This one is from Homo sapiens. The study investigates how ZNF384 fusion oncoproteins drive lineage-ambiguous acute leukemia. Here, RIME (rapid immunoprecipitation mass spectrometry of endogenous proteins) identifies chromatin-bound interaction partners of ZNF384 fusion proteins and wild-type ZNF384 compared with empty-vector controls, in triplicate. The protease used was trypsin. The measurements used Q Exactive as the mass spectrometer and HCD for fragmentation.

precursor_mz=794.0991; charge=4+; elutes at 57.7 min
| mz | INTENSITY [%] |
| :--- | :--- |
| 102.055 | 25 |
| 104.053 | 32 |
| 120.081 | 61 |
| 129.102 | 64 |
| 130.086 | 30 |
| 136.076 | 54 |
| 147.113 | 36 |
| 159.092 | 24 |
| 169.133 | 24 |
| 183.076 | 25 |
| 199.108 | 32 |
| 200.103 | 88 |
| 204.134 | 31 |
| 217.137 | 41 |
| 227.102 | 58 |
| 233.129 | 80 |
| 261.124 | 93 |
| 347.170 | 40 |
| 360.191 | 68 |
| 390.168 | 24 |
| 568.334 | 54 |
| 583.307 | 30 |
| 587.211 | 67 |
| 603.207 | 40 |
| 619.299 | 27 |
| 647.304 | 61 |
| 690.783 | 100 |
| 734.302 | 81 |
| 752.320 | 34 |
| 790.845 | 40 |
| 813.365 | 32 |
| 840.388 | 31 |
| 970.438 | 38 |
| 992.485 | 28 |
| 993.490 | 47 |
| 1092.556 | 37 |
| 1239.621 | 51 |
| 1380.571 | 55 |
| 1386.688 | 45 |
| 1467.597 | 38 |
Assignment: M[+15.9949]LESGLPEMN[-17.0265]DPYVLSPEDDDDHQKDGK (35%) / something unlisted (65%)
Neutral mass: 3172.367 Da
Ions assigned:
ion	m/z
y12-H2O 2+	690.783
b2	261.124
y13-H2O 2+	734.302
a2	233.129
internal-PYV	360.191
y1-H2O	129.102
b6	647.304
internal-PE	227.102
y12-H2O	1380.571
immonium Y	136.076
y14-H2O 2+	790.845
y13-H2O	1467.597
y17-H2O 2+	970.438
y1	147.113
immonium M	104.053
internal-PE-CO	199.108
y2	204.134
y1-NH3	130.086
b6-CH4SO	583.307
immonium E	102.055
b3	390.168